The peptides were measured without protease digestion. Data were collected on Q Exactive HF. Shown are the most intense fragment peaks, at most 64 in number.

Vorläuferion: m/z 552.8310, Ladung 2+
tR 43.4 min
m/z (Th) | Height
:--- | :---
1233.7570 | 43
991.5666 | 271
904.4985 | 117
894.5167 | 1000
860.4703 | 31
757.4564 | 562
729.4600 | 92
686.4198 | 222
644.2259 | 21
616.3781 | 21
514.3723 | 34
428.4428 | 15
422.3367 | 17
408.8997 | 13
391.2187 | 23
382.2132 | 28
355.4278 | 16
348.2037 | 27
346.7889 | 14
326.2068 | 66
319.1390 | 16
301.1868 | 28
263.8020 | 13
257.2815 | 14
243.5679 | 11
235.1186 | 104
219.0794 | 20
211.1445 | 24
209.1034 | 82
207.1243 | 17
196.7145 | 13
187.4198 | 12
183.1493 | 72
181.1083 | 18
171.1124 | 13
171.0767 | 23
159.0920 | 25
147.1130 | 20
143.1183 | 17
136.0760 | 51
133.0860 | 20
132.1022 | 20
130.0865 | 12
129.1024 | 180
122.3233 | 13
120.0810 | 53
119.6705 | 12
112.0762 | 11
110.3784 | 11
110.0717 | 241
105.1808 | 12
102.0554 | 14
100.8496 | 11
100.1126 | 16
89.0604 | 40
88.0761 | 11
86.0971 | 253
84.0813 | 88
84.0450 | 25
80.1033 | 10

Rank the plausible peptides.
LPHAGDRILI - confident

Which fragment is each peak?
y8 at 894.5167; y7 at 757.4564; y9 at 991.5666; imm(L/I) at 86.0971; imm(H) at 110.0717; y6 at 686.4198; internal PH at 235.1186; internal HA at 209.1034; a2 at 183.1493; y4 at 514.3723; b8 at 860.4703; b3 at 348.2037; b2 at 211.1445; y1 at 132.1022; internal HA-CO at 181.1083; internal PH-CO at 207.1243

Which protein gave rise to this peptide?
WD and tetratricopeptide repeats protein 1 (WDTC1, Q8N5D0), residues 99 to 108.

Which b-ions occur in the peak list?
b2, b3 and b8.

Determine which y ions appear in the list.
y1, y4, y6, y7, y8 and y9.